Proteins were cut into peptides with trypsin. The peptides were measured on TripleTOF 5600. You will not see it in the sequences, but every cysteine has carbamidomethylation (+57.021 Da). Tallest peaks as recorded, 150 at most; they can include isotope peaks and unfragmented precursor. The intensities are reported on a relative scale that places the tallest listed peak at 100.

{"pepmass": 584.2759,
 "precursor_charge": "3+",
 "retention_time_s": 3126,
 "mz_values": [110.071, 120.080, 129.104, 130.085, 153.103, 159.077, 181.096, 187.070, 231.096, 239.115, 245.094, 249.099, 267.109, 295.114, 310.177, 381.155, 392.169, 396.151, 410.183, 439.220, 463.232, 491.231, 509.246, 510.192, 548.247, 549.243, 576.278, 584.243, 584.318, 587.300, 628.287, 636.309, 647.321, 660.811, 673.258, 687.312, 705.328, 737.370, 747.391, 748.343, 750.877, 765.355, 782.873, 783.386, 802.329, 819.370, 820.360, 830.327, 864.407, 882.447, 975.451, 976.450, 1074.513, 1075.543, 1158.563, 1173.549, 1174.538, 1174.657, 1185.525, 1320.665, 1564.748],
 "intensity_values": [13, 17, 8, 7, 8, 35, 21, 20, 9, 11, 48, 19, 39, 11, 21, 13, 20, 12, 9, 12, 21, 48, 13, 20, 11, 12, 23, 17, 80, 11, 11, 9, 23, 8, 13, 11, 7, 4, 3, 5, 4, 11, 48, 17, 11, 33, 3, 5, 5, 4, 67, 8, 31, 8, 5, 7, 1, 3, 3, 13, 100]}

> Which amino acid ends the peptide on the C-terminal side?
The residue is lysine (K).

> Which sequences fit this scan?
{"DAPM[+15.9949]FVVGVNEHEYK": "99%"}

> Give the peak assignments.
H immonium at 110.071; F immonium at 120.080; y1-H2O at 129.104; y1-NH3 at 130.085; a2 at 159.077; b2 at 187.070; int. EH-CO at 239.115; int. PM[+15.9949] at 245.094; int. EH-H2O at 249.099; int. EH at 267.109; int. M[+15.9949]F at 295.114; y2 at 310.177; int. NEH at 381.155; int. EHE at 396.151; y6++ at 410.183; y3 at 439.220; int. PM[+15.9949]FV at 491.231; int. NEHE at 510.192; y4 at 576.278; y10++ at 587.300; int. PM[+15.9949]FVVG at 647.321; y5-H2O at 687.312; y5 at 705.328; y13-CH4SO++ at 750.877; y13++ at 782.873; y6-NH3 at 802.329; y6 at 819.370; y8 at 975.451; y8 iso1 at 976.450; y9 at 1074.513; y11 at 1320.665; y13 at 1564.748

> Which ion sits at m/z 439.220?
m/z 439.220, ion y3, the last 3 residues (EYK), charge 1+.